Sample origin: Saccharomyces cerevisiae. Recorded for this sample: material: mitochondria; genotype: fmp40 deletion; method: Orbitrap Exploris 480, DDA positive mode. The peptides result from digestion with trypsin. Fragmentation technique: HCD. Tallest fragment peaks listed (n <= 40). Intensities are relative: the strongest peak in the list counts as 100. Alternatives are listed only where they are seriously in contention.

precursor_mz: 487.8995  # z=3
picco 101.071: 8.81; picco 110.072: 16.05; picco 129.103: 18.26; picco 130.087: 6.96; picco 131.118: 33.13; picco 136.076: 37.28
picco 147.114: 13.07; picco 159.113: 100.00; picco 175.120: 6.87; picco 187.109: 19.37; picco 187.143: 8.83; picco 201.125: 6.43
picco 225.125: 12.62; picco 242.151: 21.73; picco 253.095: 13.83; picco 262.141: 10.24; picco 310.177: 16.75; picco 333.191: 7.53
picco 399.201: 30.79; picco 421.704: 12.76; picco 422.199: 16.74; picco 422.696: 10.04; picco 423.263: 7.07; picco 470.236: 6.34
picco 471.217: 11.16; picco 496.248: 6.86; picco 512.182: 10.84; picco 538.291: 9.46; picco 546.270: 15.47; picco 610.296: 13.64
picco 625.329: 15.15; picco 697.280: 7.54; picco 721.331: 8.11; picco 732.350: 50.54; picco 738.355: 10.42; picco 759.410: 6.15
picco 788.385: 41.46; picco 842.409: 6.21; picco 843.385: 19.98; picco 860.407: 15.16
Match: M[+15.9949]SNYLVQNYGTR
Est. probability: 90%
Elemental formula: C62H96N18O21S
Theoretical neutral mass: 1460.6718 Da
Mass error: +3.3 ppm
Backbone bonds with an ion: 6 of 11
From protein: Glycerol-3-phosphate dehydrogenase, mitochondrial (GUT2, P32191)
Location: 519-530
Taxon: Saccharomyces cerevisiae
Neutral mass: 1460.677 Da
Peak identities:
101.071  Imm-Q
136.076  Imm-Y
175.120  y1
333.191  y3
496.248  y4
512.182  b4
610.296  y5
721.331  y6-NH3
738.355  y6
Probable second peptide in the scan: IQWFHDK, charge 2, m/z 487.25; its peaks: y1 147.114, b2 242.151, y2 262.141, y3 399.201, y4 546.270, y5 732.350, y6 860.407